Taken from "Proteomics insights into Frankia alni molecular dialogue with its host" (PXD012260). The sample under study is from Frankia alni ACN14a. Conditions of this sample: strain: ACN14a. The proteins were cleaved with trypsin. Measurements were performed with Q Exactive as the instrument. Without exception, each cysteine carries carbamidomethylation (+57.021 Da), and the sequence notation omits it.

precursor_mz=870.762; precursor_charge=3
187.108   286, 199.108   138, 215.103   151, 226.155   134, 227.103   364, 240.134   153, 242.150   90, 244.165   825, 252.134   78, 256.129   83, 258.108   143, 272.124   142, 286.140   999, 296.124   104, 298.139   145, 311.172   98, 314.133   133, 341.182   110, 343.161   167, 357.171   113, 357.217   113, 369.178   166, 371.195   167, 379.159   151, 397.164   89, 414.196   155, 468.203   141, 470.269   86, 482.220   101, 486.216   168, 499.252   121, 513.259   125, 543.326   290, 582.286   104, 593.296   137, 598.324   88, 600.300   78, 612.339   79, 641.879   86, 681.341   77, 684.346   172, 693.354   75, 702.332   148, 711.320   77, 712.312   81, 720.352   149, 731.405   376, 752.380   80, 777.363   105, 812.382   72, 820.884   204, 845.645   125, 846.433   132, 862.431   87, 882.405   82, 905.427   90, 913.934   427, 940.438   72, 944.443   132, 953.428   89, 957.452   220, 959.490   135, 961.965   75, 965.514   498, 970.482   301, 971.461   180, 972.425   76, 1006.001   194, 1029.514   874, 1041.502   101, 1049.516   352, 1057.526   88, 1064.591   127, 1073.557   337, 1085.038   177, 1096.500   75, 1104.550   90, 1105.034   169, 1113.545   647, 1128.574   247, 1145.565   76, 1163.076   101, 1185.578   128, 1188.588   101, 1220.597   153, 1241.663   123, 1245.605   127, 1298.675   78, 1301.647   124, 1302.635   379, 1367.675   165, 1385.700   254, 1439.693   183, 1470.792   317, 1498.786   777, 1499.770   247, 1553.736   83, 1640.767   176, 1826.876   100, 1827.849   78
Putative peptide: AVDVGASAISVSNHGGN(+0.98)NLDSTPASIR - 95%
Backbone bonds with an ion: 18 of 26
Protein: FMN-dependent alpha-hydroxy acid dehydrogenase (FRAAL3579, Q0RJT8)
Taxon: Frankia alni
Peak annotations: 256.129 = int. PAS; 272.124 = int. DVG; 286.140 = b3; 343.161 = int. N(+0.98)NL; 371.195 = int. VDVG; 513.259 = b6; 543.326 = y5; 582.286 = b7-18; 600.300 = b7; 720.352 = y14(2+); 731.405 = y7; 777.363 = y15(2+); 812.382 = y16-17(2+); 820.884 = y16(2+); 846.433 = y8; 905.427 = y18-17(2+); 913.934 = y18(2+); 940.438 = b20(2+); 961.965 = y19-17(2+); 970.482 = y19(2+); 1006.001 = y20(2+); 1049.516 = y21(2+); 1073.557 = y10; 1085.038 = y22(2+); 1104.550 = y23-18(2+); 1105.034 = y23-17(2+); 1113.545 = y23(2+); 1163.076 = y24(2+); 1188.588 = y11; 1220.597 = y25(2+); 1245.605 = y12; 1302.635 = y13; 1439.693 = y14; 1553.736 = y15; 1640.767 = y16; 1826.876 = y18